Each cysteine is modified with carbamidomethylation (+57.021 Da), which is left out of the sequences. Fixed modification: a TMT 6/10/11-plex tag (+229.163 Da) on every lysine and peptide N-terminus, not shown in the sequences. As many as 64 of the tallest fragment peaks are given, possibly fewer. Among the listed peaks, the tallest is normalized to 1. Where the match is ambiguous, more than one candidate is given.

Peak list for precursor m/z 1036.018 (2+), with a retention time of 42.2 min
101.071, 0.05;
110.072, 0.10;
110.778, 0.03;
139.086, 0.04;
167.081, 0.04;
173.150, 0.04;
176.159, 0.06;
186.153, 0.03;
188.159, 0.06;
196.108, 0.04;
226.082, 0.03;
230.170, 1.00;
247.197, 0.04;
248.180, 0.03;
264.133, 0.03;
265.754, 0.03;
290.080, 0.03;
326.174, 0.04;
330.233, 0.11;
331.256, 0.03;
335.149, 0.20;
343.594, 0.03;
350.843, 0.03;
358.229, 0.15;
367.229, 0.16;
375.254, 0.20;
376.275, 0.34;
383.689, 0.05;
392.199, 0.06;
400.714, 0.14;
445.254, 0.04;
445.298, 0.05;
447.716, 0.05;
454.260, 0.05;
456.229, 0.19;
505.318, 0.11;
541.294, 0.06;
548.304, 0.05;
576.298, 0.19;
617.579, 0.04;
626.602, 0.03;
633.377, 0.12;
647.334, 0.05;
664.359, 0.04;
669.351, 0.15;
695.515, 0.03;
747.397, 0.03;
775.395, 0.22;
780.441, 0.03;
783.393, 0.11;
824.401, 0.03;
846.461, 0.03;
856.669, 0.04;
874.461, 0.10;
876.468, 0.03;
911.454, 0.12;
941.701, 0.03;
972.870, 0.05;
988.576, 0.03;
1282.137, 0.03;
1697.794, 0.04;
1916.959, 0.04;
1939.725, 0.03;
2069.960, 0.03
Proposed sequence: QW[+31.9898]AQVCEQFQEK
Assignment confidence: 90%
Modified residues: dioxidation on W2
Monoisotopic mass: 2070.0246 Da
Matched intensity: 47%
Bond coverage: 9 of 11
Source protein: DnaJ homolog subfamily C member 28 (Dnajc28, Q8VCE1)
Residues: 292-303
Protein's organism: Mus musculus
Residues the ladder does not order: C6-Q8
Peak identities: 230.170 tag ion, 376.275 y1, 775.395 b4, 576.298 b2, 358.229 b1, 633.377 y3, 505.318 y2, 330.233 a1, 874.461 b5, 548.304 a2, 647.334 b3, 101.071 imm Q, 747.397 a4, 780.441 y4

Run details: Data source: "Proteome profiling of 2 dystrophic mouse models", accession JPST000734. The biological material was derived from Mus musculus. Digest: trypsin. Instrument: Q Exactive (fragmentation by HCD).